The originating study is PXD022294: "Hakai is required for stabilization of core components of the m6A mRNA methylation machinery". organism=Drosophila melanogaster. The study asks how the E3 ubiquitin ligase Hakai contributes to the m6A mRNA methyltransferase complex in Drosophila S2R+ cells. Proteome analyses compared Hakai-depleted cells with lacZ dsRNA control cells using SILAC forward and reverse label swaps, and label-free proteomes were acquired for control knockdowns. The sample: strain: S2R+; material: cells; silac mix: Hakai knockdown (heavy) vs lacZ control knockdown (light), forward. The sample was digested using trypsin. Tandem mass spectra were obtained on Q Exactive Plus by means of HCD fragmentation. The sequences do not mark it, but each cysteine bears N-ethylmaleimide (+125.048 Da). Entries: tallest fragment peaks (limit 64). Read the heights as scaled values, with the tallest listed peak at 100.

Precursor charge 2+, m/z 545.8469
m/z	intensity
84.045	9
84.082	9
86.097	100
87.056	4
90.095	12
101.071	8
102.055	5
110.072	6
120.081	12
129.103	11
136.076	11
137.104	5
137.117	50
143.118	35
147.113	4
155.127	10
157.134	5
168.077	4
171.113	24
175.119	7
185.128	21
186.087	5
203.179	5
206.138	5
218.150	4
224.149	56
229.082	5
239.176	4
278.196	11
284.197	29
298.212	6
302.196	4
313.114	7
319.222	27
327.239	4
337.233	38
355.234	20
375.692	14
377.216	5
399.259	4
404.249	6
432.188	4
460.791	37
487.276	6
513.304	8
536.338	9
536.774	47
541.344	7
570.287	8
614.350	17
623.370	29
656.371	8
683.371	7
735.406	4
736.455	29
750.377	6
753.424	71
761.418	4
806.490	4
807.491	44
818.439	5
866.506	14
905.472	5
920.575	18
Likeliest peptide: GIIALSGTSK[Label:13C(6)15N(2)]K[Label:13C(6)15N(2)] 99%
Error: +5.9 ppm | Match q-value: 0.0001 | Source protein: Luciferin 4-monooxygenase (Dmel\CG6178, Q9VCC6) | Location: 150-160 | Measured neutral mass: 1089.679 Da
Fragment assignments:
155.127: y1
536.338: y5
623.370: y6
736.455: y7
807.491: y8
404.249: y8^2+
920.575: y9
460.791: y9^2+
171.113: b2
284.197: b3
355.234: b4
137.117: y1-18
143.118: a2
327.239: a4
298.212: internal IIA
86.097: immonium L/I